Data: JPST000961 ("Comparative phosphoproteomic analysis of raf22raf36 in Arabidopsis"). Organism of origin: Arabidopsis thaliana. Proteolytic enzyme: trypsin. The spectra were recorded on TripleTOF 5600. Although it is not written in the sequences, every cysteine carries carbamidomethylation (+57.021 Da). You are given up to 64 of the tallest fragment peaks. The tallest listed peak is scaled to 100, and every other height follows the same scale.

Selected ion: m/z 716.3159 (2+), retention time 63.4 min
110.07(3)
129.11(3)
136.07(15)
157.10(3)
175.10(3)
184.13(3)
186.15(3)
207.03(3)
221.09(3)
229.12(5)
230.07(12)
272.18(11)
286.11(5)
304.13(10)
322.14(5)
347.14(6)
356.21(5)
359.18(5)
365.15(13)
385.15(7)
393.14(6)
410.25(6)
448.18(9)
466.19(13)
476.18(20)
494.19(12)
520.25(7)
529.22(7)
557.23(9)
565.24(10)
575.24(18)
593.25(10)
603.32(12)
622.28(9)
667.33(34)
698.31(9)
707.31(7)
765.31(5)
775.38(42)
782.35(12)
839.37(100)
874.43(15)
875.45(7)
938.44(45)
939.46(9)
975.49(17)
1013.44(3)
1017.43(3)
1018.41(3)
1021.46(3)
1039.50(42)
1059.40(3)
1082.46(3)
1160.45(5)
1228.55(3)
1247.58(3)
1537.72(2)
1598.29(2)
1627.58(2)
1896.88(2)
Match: N(+0.98)GGYTVGDFM(+15.99)TPR 99%
Modified residues: deamidation on N1 and oxidation on M10 | Calculated monoisotopic mass: 1430.6136 Da | Precursor error: +2.5 ppm | Matched intensity: 69% | Bond coverage: 9 of 12 | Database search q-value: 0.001 | Neutral mass: 1430.617 Da | Order not fixed by the main ion series: N1-G3, P12-R13
Peak identities: 839.37 [y7] | 938.44 [y8] | 775.38 [y7-CH4SO] | 1039.50 [y9] | 667.33 [y5] | 476.18 [b5-H2O] | 575.24 [b6-H2O] | 975.49 [y9-CH4SO] | 136.07 [imm. Y] | 230.07 [b3] | 494.19 [b5] | 603.32 [y5-CH4SO] | 782.35 [y6] | 272.18 [y2] | 593.25 [b6] | 304.13 [internal GYT-H2O] | 707.31 [p-H2O(2+)] | 520.25 [y4] | 393.14 [b4] | 1160.45 [b11] | 322.14 [internal GYT] | 765.31 [b8] | 221.09 [internal GY] | 1059.40 [b10]